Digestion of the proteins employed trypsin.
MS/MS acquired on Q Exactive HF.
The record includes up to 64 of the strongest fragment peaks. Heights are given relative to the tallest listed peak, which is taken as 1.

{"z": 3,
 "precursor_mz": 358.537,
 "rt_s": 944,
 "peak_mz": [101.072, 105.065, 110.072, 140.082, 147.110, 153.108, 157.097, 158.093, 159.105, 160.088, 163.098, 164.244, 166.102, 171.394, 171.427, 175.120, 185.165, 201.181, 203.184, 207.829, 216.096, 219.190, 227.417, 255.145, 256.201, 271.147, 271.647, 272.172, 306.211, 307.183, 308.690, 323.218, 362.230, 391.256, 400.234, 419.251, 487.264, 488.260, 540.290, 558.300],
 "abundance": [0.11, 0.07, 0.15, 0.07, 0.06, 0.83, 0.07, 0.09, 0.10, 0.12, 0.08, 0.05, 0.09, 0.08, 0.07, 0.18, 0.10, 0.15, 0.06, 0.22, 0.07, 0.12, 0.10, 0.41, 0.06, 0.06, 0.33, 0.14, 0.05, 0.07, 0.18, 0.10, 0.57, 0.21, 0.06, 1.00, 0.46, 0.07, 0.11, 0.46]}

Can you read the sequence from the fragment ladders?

Precursor at m/z 358.537 and 3+, hence neutral mass 1072.589 Da.

y ions read from the C-terminal end; the starting point is water plus a proton (19.018):
y1 175.120: +156.102 = R
y2 272.172: +97.052 = P
y3 400.234: +128.062 = Q
y4 487.264: +87.030 = S
y5 558.300: +71.036 = A
Gap from the last y ion to MH+: 515.30 = tentatively N + P, after taking off the terminal +304.21, order unknown

b ions in order from the N-terminus, measured from a proton (1.007):
b1 362.230: +361.223 = G with the terminal +304.21
b2 419.251: +57.021 = G

Joining the ladders at b 419.251 and y 558.300: 97.05 = P

The match is the peptide [+304.2054]-GGPASQPR. Its calculated mass is 1072.593 Da.

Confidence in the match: almost certain
Peak annotations: y(1) at 175.120, y(2) at 272.172, y(3) at 400.234, y(4) at 487.264, y(5) at 558.300, b(1) at 362.230, b(2) at 419.251, y(1)-NH3 at 158.093, y(2)-NH3 at 255.145, y(5)-H2O at 540.290, a(2) at 391.256, int SQ at 216.096, Imm-Q at 101.072